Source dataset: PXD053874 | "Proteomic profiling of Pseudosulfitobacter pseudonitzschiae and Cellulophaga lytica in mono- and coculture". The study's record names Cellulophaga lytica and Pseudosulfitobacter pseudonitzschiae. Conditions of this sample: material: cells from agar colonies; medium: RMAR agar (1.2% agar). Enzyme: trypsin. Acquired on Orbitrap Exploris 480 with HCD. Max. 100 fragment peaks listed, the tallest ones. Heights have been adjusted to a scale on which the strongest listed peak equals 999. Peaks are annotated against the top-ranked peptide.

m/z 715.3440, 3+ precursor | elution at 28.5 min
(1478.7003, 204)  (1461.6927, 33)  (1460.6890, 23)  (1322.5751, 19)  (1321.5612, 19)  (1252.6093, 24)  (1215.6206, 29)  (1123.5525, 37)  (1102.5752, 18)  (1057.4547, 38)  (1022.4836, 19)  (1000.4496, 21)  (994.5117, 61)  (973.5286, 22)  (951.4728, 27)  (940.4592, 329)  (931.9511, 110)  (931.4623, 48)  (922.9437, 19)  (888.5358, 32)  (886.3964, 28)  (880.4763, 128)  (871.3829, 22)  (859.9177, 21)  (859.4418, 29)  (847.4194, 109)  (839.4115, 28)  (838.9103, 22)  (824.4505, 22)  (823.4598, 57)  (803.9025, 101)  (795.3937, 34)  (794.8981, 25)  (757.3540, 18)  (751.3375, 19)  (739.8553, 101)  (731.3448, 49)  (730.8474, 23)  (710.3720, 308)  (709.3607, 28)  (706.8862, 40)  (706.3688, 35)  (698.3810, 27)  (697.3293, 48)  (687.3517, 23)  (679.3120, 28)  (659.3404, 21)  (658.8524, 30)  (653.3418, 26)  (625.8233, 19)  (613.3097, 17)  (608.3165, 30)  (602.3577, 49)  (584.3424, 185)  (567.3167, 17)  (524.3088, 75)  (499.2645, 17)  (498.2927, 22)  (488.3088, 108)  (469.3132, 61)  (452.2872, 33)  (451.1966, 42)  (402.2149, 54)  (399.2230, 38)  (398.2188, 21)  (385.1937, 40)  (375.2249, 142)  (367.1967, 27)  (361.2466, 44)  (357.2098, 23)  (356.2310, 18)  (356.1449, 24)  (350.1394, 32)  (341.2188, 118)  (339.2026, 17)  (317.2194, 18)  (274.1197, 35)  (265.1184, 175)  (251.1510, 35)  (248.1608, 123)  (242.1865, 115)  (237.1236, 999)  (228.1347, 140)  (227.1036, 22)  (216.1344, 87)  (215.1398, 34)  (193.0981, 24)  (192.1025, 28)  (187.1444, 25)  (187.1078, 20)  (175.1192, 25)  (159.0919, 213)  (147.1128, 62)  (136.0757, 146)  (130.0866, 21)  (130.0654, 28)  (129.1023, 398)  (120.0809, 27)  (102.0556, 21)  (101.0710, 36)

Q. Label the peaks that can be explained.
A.
102.0556 imm. E
129.1023 y1-H2O
130.0866 y1-NH3
136.0757 imm. Y
147.1128 y1
159.0919 imm. W
187.1444 int(IT-CO)
215.1398 int(IT)
216.1344 int(SK)
227.1036 int(PE)
228.1347 int(GLG)
237.1236 a2
248.1608 y2
265.1184 b2
274.1197 int(WS)
356.1449 int(PEE)
361.2466 y3
402.2149 int(WSK)
451.1966 b3
499.2645 int(WSKP)
524.3088 y4
710.3720 y6
730.8474 y13-H2O²⁺
731.3448 y13-NH3²⁺
739.8553 y13²⁺
794.8981 y14-H2O²⁺
795.3937 y14-NH3²⁺
803.9025 y14²⁺
823.4598 y7
838.9103 y15-NH3²⁺
839.4115 y15-NH3²⁺ isotope
847.4194 y15²⁺
880.4763 y8
931.4623 y16-H2O²⁺
931.9511 y16-NH3²⁺
940.4592 y16²⁺
994.5117 y9
1123.5525 y10
1252.6093 y11
1321.5612 b11
1322.5751 b11 isotope
1460.6890 y13-H2O
1461.6927 y13-H2O isotope
1478.7003 y13

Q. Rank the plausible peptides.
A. TYWSKPEEENGLGEYITK [almost certain, 99%]

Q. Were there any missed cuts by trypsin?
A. There are none.

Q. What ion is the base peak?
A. It is a2 at m/z 237.1236: the first 2 residues (TY), charge 1+, minus CO.